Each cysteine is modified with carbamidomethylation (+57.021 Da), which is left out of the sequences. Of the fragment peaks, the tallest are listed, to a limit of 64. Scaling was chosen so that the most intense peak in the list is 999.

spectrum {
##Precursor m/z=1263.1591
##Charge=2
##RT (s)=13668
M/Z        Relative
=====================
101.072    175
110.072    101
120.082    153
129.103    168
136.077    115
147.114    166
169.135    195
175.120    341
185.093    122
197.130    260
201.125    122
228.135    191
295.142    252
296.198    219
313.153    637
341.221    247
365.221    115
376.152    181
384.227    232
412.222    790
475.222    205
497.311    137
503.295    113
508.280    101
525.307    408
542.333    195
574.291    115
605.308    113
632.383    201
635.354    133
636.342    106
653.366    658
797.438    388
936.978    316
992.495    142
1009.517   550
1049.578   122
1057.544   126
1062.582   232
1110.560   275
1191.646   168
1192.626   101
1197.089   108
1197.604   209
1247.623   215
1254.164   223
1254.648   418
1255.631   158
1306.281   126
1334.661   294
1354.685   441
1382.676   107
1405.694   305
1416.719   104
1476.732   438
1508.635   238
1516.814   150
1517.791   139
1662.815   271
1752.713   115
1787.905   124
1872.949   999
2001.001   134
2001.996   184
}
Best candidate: PSQVLQPLWAASHTPDFFGSALR [99%]
PTMs: none
Chemical formula: C117H173N31O32
Error: +6.9 ppm
Backbone bonds with an ion: 15 of 22
Species: Homo sapiens
Precursor neutral mass: 2524.304 Da
Stretches of unproven order: P1-S2, P7-L8, P15-D16, G19-L22
Matched peaks:
| m/z | ion |
|---|---|
| 101.07 | Imm-Q |
| 110.07 | Imm-H |
| 120.08 | Imm-F |
| 175.12 | y1 |
| 185.09 | b2 |
| 228.14 | int. QV |
| 295.14 | b3-18 |
| 313.15 | b3 |
| 341.22 | int. QVL |
| 384.23 | a4 |
| 412.22 | b4 |
| 497.31 | a5 |
| 503.30 | y5 |
| 508.28 | b5-17 |
| 525.31 | b5 |
| 635.35 | b6-18 |
| 636.34 | b6-17 |
| 653.37 | b6 |
| 797.44 | y7 |
| 936.98 | y17(2+) |
| 992.50 | y9-17 |
| 1009.52 | y9 |
| 1049.58 | b9 |
| 1057.54 | y19(2+) |
| 1110.56 | y10 |
| 1247.62 | y11 |
| 1254.16 | prec-18(2+) |
| 1254.65 | prec-17(2+) |
| 1334.66 | y12 |
| 1405.69 | y13 |
| 1476.73 | y14 |
| 1516.81 | b14 |
| 1662.82 | y15 |
| 1872.95 | y17 |
| 2001.00 | y18 |
| 2002.00 | y18+i |

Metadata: The specimen is from Homo sapiens. Sample details: material: cell line; strain: IOSE397. Enzymatic digestion was performed using trypsin. The method of fragmentation was HCD.